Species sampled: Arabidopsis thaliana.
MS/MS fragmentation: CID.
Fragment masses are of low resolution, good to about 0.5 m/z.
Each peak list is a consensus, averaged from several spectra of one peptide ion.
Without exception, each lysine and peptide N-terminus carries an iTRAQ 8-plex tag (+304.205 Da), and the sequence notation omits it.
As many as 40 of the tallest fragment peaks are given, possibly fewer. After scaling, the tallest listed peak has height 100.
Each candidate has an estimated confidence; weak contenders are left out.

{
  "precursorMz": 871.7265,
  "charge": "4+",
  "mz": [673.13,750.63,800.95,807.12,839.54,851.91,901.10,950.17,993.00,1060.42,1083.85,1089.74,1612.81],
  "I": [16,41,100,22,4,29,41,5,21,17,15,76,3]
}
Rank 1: DQMIDTYLNTLATVLGSMEEAKK [toss-up]
Peak identities:
b10(2+) 750.63
y9(2+) 800.95
b11(2+) 807.12
y11(2+) 901.10
y13(2+) 993.00
y4 1083.85
b11 1612.81